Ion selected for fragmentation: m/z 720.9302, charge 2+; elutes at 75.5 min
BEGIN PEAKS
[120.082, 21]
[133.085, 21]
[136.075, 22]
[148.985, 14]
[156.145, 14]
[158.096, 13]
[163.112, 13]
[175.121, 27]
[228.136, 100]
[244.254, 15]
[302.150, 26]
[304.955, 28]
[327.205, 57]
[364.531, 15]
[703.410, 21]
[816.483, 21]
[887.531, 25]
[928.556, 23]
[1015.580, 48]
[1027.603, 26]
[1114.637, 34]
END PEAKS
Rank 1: INVVQALSNLLTR (secure, 99%)
Formula: C63H113N19O19
Calculated mass: 1439.8460 Da
Error: -0.1 ppm
Share of listed intensity explained: 57%
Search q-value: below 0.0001
Protein match: Probable methylmalonyl-CoA mutase small subunit (mutA, P9WJK7)
Measured neutral mass: 1439.846 Da
Residues whose order the peaks leave open: I1-N2, S8-T12
Fragment assignments: 175.121 = y1 | 228.136 = b2 | 327.205 = b3 | 703.410 = y6 | 816.483 = y7 | 887.531 = y8 | 1015.580 = y9 | 1114.637 = y10

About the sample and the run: Organism: Mycobacterium tuberculosis. Sample details: material: cells; medium: Middlebrook 7H9 with OADC; extract: whole-cell lysate, in-gel trypsin digest. The protease used was trypsin. MS/MS acquired on Q Exactive.